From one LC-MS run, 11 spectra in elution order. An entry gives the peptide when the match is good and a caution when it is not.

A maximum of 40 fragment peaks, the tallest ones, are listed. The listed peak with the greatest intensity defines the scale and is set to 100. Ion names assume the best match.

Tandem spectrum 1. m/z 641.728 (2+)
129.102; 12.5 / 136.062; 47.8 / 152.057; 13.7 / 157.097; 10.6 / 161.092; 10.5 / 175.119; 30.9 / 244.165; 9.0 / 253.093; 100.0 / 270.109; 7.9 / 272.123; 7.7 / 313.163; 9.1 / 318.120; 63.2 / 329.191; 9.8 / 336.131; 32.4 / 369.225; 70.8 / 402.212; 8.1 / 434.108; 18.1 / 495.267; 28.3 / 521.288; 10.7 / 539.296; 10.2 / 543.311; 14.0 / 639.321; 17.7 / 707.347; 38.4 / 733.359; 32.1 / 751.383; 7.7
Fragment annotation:
* 175.12 = y1 +R
* 369.23 = y3 +PP
* 253.09 = b2 +HD
* 434.11 = b3 +T(+79.97)
* 539.30 = y5-H3PO4
* 751.38 = y7-H3PO4
* 336.13 = b3-H3PO4
Candidate peptides:
1. HDT(+79.97)PDTS(+79.97)PPR (0.90)
2. HDT(+79.97)PDT(+79.97)SPPR (0.05)

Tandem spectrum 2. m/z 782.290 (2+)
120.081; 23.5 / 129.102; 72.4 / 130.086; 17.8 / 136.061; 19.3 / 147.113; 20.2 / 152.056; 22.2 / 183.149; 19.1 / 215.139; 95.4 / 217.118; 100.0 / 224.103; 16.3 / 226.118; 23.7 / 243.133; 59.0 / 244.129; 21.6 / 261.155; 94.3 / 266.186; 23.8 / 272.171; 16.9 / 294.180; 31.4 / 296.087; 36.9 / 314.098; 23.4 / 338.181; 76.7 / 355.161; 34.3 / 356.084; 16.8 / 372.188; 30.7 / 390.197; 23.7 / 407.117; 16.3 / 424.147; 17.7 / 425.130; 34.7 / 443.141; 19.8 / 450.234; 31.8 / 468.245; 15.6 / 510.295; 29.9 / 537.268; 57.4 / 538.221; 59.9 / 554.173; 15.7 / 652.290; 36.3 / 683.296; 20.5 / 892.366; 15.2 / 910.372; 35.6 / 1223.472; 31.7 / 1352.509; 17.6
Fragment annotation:
* 147.11 = y1 +K
* 261.16 = y2 +N
* 390.20 = y3 +E
* 537.27 = y4 +F
* 652.29 = y5 +D
* 910.37 = y7 +EE
* 243.13 = b2 +IE
* 129.10 = y1-H2O
* 130.09 = y1-NH3
* 244.13 = y2-NH3
* 372.19 = y3-H2O
* 892.37 = y7-H2O
* 1223.47 = y10-H3PO4
* 1352.51 = y11-H3PO4
* 215.14 = a2
* 120.08 = immonium F
Candidate peptides:
1. IES(+79.97)DEEEDFENK (0.99)

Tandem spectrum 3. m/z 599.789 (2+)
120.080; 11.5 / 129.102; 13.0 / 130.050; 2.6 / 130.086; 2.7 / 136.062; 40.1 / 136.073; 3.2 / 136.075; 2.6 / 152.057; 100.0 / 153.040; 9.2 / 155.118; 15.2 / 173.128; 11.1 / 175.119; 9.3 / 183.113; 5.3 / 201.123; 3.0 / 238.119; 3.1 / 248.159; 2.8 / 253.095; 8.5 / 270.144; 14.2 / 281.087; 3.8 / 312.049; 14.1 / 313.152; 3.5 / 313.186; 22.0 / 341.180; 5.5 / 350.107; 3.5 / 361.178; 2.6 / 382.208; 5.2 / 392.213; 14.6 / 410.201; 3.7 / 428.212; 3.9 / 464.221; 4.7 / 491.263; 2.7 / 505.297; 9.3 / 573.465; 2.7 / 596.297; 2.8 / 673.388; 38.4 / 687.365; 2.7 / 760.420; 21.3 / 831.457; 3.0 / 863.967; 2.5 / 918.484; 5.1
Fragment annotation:
* 248.16 = y2 +TK
* 392.21 = y4 +GS
* 505.30 = y5 +L
* 673.39 = y7 +PA
* 760.42 = y8 +S
* 831.46 = y9 +A
* 918.48 = y10 +S
* 281.09 = b2 +S(+79.97)L
* 129.10 = y1-H2O
* 130.09 = y1-NH3
* 183.11 = b2-H3PO4
* 270.14 = b3-H3PO4
* 350.11 = b3-H2O
* 341.18 = b4-H3PO4
* 428.21 = b5-H3PO4
* 596.30 = b7-H3PO4
* 253.10 = a2
Candidate peptides:
1. S(+79.97)LSASPALGSTK (0.98)

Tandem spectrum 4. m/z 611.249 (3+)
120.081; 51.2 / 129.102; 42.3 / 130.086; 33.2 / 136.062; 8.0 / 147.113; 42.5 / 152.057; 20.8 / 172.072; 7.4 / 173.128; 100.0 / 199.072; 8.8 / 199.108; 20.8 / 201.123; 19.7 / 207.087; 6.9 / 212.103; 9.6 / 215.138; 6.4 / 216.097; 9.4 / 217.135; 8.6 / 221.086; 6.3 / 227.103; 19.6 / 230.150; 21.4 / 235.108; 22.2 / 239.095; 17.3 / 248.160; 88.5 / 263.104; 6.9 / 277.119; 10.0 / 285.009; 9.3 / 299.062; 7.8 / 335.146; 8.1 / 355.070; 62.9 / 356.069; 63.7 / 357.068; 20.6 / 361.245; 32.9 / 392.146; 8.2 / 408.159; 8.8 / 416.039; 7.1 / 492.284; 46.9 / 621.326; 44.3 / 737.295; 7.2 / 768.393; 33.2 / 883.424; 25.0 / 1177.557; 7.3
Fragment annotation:
* 147.11 = y1 +K
* 248.16 = y2 +T
* 361.25 = y3 +I
* 492.28 = y4 +M
* 621.33 = y5 +E
* 768.39 = y6 +F
* 883.42 = y7 +D
* 216.10 = b2 +SQ
* 129.10 = y1-H2O
* 130.09 = y1-NH3
* 230.15 = y2-H2O
* 199.07 = b2-NH3
* 335.15 = b3-H2O
* 737.30 = b8-H3PO4
* 172.07 = GN internal
* 215.14 = IT internal
* 235.11 = DF-CO internal
* 263.10 = DF internal
* 277.12 = FE internal
* 392.15 = DFE internal
* 408.16 = FEM internal
* 120.08 = immonium F
Candidate peptides:
1. SQHSS(+79.97)GNGNDFEMITK (0.45)
2. SQHS(+79.97)SGNGNDFEMITK (0.40)
3. S(+79.97)QHSSGNGNDFEMITK (0.10)

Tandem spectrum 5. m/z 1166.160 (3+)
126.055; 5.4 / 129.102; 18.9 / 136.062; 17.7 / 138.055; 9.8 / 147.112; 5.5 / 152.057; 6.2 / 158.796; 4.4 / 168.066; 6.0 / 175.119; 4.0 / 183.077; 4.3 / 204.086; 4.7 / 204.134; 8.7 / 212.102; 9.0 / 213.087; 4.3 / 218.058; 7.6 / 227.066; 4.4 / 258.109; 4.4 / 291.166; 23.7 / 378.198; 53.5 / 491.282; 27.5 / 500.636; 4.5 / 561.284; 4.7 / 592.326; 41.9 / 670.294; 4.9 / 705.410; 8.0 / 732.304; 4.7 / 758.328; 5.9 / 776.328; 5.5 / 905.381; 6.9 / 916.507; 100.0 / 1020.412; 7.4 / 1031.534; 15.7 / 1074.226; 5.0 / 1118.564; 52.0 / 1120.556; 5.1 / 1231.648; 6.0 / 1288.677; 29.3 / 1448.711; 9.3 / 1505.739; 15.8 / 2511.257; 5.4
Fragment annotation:
* 147.11 = y1 +K
* 204.13 = y2 +G
* 291.17 = y3 +S
* 378.20 = y4 +S
* 491.28 = y5 +L
* 592.33 = y6 +T
* 705.41 = y7 +L
* 916.51 = y9 +PN
* 1031.53 = y10 +D
* 1118.56 = y11 +S
* 1231.65 = y12 +L
* 1288.68 = y13 +G
* 1448.71 = y14 +C(+57.02)
* 1505.74 = y15 +G
* 905.38 = b8
* 1020.41 = b9 +D
* 129.10 = y1-H2O
* 258.11 = b3-H2O
* 758.33 = b7-H2O
* 212.10 = PN internal
* 213.09 = DP internal
* 218.06 = GC(+57.02) internal
Candidate peptides:
1. STSENKEEDM(+15.99)LS(+79.97)GTEADAGC(+57.02)GLSDPNLTLSSGK (0.75)
2. STSENKEEDM(+15.99)LSGT(+79.97)EADAGC(+57.02)GLSDPNLTLSSGK (0.20)

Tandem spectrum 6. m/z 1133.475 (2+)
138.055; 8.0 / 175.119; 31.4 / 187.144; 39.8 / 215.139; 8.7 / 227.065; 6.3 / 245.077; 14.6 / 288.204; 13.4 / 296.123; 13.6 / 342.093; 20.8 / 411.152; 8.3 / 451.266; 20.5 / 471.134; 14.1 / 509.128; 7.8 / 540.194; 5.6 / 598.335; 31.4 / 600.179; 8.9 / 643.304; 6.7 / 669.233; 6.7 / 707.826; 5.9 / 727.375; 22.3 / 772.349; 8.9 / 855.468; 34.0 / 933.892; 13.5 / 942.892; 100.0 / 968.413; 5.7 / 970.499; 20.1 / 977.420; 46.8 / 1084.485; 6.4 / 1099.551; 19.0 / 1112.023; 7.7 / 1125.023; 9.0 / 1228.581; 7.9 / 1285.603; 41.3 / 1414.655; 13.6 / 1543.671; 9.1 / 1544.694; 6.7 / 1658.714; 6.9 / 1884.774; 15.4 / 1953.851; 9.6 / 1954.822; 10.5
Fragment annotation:
* 175.12 = y1 +R
* 288.20 = y2 +L
* 451.27 = y3 +Y
* 598.34 = y4 +F
* 727.38 = y5 +E
* 855.47 = y6 +K
* 970.50 = y7 +D
* 1099.55 = y8 +E
* 1228.58 = y9 +E
* 1285.60 = y10 +G
* 643.30 = y10++
* 1414.66 = y11 +E
* 707.83 = y11++
* 1543.67 = y12 +E
* 772.35 = y12++
* 1658.71 = y13 +D
* 215.14 = b2 +TL
* 1953.85 = y16-H3PO4
* 977.42 = y16-H3PO4++
* 187.14 = a2
* 1084.49 = parent-H3PO4++
* 227.07 = ED-H2O internal
* 245.08 = ED internal
* 509.13 = PS(+79.97)ED internal
Candidate peptides:
1. TLPS(+79.97)EDEEGEEDKEFYLR (0.99)

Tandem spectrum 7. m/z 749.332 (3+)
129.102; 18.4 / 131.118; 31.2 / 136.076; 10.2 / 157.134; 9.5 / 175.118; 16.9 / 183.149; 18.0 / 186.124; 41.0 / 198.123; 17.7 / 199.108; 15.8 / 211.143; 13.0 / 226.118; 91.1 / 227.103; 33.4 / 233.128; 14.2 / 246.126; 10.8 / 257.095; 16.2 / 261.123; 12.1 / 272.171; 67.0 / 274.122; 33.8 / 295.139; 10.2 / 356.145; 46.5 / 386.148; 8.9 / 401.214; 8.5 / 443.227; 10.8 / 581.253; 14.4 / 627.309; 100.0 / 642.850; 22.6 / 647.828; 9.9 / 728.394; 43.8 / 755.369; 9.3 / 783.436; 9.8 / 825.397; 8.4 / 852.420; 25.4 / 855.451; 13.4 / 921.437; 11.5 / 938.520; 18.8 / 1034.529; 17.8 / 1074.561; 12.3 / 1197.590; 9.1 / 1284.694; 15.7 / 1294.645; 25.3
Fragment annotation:
* 175.12 = y1 +R
* 272.17 = y2 +P
* 401.21 = y3 +E
* 627.31 = y5 +PE
* 755.37 = y6 +Q
* 852.42 = y7 +P
* 274.12 = b2 +LC(+57.02)
* 921.44 = y8-H3PO4
* 1034.53 = y9-H3PO4
* 1197.59 = y10-H3PO4
* 1294.65 = y11-H3PO4
* 647.83 = y11-H3PO4++
* 825.40 = y14-H3PO4++
* 246.13 = a2
* 356.15 = PEE internal
* 386.15 = C(+57.02)PQ internal
* 581.25 = PQPEE internal
* 136.08 = immonium Y
Candidate peptides:
1. LC(+57.02)PQPEEPYLS(+79.97)PQPEEPR (0.99)

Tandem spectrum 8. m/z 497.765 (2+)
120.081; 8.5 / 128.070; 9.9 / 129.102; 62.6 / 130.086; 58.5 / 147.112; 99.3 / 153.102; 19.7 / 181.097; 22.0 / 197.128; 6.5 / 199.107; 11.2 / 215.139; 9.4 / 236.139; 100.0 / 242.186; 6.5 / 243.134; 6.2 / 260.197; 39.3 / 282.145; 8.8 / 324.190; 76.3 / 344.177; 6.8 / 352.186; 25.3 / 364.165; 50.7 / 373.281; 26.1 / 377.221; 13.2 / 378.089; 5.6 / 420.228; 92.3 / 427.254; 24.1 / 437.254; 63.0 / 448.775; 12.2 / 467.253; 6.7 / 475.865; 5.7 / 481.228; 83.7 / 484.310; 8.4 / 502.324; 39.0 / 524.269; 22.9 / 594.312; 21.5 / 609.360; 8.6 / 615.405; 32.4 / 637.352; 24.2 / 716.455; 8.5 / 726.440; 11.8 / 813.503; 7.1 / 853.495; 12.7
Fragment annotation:
* 147.11 = y1 +K
* 260.20 = y2 +L
* 373.28 = y3 +I
* 502.32 = y4 +E
* 615.41 = y5 +L
* 716.46 = y6 +T
* 813.50 = y7 +P
* 129.10 = y1-H2O
* 130.09 = y1-NH3
* 242.19 = y2-H2O
* 484.31 = y4-H2O
* 181.10 = b2-H3PO4
* 282.15 = b3-H3PO4
* 524.27 = b5-H3PO4
* 637.35 = b6-H3PO4
* 448.78 = parent-H3PO4++
Candidate peptides:
1. T(+79.97)PTLEILK (0.99)

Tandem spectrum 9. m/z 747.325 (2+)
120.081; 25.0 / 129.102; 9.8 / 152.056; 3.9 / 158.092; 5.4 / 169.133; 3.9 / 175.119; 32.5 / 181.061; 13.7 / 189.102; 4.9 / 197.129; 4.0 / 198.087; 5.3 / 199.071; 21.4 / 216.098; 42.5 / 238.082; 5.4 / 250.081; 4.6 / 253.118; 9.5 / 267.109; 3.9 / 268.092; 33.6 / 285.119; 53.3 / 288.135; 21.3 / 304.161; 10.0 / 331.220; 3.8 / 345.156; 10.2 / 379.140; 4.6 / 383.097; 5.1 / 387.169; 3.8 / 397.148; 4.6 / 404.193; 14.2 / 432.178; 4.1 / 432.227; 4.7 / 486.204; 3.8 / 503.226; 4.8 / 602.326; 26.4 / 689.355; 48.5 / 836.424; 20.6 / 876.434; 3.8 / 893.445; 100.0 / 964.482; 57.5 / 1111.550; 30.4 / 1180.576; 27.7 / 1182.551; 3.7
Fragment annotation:
* 175.12 = y1 +R
* 304.16 = y2 +E
* 602.33 = y5 +GLQ
* 689.36 = y6 +S
* 836.42 = y7 +F
* 893.45 = y8 +G
* 964.48 = y9 +A
* 1111.55 = y10 +F
* 216.10 = b2 +SQ
* 383.10 = b3 +S(+79.97)
* 158.09 = y1-NH3
* 1180.58 = y11-H3PO4
* 198.09 = b2-H2O
* 199.07 = b2-NH3
* 285.12 = b3-H3PO4
* 503.23 = b5-H3PO4
* 120.08 = immonium F
Candidate peptides:
1. SQS(+79.97)FAGFSGLQER (0.99)

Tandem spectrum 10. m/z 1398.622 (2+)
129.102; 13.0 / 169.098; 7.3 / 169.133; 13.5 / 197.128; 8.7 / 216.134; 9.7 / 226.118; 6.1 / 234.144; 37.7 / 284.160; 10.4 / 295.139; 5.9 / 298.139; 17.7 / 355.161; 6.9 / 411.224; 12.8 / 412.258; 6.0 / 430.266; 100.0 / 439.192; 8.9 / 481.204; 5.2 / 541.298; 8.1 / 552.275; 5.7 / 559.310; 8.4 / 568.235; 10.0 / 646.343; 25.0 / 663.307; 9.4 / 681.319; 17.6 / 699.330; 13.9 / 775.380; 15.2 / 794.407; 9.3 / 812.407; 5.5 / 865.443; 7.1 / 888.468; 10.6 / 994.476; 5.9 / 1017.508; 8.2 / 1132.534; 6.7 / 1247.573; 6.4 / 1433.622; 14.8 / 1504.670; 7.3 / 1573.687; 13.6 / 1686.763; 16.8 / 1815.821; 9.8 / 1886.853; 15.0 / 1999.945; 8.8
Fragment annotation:
* 234.14 = y2 +SK
* 430.27 = y4 +PV
* 559.31 = y5 +E
* 646.34 = y6 +S
* 775.38 = y7 +E
* 888.47 = y8 +L
* 1017.51 = y9 +E
* 1132.53 = y10 +D
* 1247.57 = y11 +D
* 1433.62 = y13 +GE
* 1504.67 = y14 +A
* 699.33 = b8
* 812.41 = b9 +L
* 129.10 = y1-H2O
* 216.13 = y2-H2O
* 412.26 = y4-H2O
* 541.30 = y5-H2O
* 1573.69 = y15-H3PO4
* 1686.76 = y16-H3PO4
* 1815.82 = y17-H3PO4
* 1886.85 = y18-H3PO4
* 1999.95 = y19-H3PO4
* 552.28 = b7-H2O
* 681.32 = b8-H2O
* 794.41 = b9-H2O
* 865.44 = b10-H2O
* 994.48 = b11-H2O
* 169.10 = PA internal
* 169.13 = PV-CO internal
* 197.13 = PV internal
* 226.12 = GPA internal
* 284.16 = PVS internal
* 298.14 = PAE internal
* 355.16 = GPAE internal
* 411.22 = PAEL internal
Candidate peptides:
1. LSGSGPAELAELS(+79.97)AGEDDELESEPVSK (0.99)

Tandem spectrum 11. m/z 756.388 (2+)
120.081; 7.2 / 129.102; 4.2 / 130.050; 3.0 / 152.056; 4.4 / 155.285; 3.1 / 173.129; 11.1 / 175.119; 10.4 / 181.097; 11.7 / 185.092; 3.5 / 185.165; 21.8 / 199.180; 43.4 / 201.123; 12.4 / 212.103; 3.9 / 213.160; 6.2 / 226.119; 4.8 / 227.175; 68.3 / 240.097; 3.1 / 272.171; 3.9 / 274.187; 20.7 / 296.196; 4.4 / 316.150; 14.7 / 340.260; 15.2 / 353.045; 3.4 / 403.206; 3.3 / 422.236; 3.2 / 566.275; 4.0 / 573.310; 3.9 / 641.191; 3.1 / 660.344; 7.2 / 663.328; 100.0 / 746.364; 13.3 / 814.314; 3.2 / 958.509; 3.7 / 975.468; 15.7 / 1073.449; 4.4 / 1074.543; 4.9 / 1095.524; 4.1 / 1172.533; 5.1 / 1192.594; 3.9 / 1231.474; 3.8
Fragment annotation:
* 175.12 = y1 +R
* 566.28 = y4 +PYM
* 663.33 = y5 +P
* 1073.45 = y8 +TQT(+79.97)
* 227.18 = b2 +IL
* 340.26 = b3 +I
* 746.36 = y6-H3PO4
* 975.47 = y8-H3PO4
* 1074.54 = y9-H3PO4
* 199.18 = a2
* 173.13 = VT-CO internal
* 185.17 = IV-CO internal
* 201.12 = VT internal
* 213.16 = IV internal
Candidate peptides:
1. ILIVTQT(+79.97)PPYMR (0.95)

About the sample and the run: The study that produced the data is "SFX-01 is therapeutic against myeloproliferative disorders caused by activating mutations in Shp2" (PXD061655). Sample source (organism): Mus musculus. The study tests whether the sulforaphane complex SFX-01 inhibits hyperactive Shp2 in a Ptpn11 D61G mouse model of Noonan syndrome. For phosphoproteomics, CD11b+ myeloid bone marrow cells from wild-type or Ptpn11 D61G heterozygous mice were treated with PBS or 10 µM SFX-01 for 2 h, and their phosphopeptides were profiled. Recorded for this sample: material: CD11b+ myeloid bone marrow cells; genotype: Ptpn11 D61G heterozygous; time: 2 h; medium: serum-free medium; extract: TiO2-enriched phosphopeptides. Peptides were produced with trypsin as the protease. The instrument used was Q Exactive.